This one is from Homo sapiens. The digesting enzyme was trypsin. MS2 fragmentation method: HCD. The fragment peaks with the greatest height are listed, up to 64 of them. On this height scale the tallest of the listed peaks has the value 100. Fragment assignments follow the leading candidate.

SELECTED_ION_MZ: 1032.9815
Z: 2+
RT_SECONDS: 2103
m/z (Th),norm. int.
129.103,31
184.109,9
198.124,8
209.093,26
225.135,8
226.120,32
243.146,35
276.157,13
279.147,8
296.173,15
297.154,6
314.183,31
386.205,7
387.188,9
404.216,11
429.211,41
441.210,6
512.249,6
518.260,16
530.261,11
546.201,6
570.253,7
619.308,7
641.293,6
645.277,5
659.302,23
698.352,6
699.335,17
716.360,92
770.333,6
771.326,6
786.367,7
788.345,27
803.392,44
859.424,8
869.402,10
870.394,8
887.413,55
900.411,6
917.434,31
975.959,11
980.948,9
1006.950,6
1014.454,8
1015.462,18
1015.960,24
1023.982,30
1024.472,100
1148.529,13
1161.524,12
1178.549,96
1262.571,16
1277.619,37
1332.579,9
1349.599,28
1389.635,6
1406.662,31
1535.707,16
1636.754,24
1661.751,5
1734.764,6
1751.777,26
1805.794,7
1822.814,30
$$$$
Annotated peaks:
| m/z | ion |
|---|---|
| 129.103 | y1-H2O |
| 225.135 | b2-H2O |
| 226.120 | b2-NH3 |
| 243.146 | b2 |
| 276.157 | y2 |
| 296.173 | b3-H2O |
| 297.154 | b3-NH3 |
| 314.183 | b3 |
| 386.205 | y3-H2O |
| 387.188 | y3-NH3 |
| 404.216 | y3 |
| 429.211 | b4 |
| 441.210 | internal-PTNQ |
| 512.249 | b5-H2O |
| 518.260 | y4 |
| 530.261 | b5 |
| 570.253 | internal-PTNQE |
| 619.308 | y5 |
| 641.293 | b6-H2O |
| 659.302 | b6 |
| 698.352 | y6-H2O |
| 699.335 | y6-NH3 |
| 716.360 | y6 |
| 770.333 | b7-H2O |
| 771.326 | b7-NH3 |
| 786.367 | y7-NH3 |
| 788.345 | b7 |
| 803.392 | y7 |
| 859.424 | a8 |
| 869.402 | b8-H2O |
| 870.394 | b8-NH3 |
| 887.413 | b8 |
| 900.411 | y8-NH3 |
| 917.434 | y8 |
| 975.959 | y17²⁺ |
| 1014.454 | y9-NH3 |
| 1023.982 | parent-H2O²⁺ |
| 1024.472 | parent-NH3²⁺ |
| 1148.529 | b10 |
| 1161.524 | y10-NH3 |
| 1178.549 | y10 |
| 1262.571 | b11 |
| 1277.619 | y11 |
| 1332.579 | b12-NH3 |
| 1349.599 | b12 |
| 1389.635 | y12-NH3 |
| 1406.662 | y12 |
| 1535.707 | y13 |
| 1636.754 | y14 |
| 1661.751 | b15 |
| 1734.764 | y15-NH3 |
| 1751.777 | y15 |
| 1805.794 | y16-NH3 |
| 1822.814 | y16 |
Suggested sequence: NKADTEEVFNNSPTNQEK
Estimated probability: 99%
Alternatives: none found
PTMs: none
Molecular formula: C85H133N25O35
Theoretical neutral mass: 2063.9396 Da
Explained intensity: 91%
Bonds covered: 15 of 17
Protein: Probable methyltransferase-like protein 25 (METTL25, Q8N6Q8)
Residues: 254-271
Measured neutral mass: 2063.948 Da
Residues the ladder does not order: F9-N10, E17-K18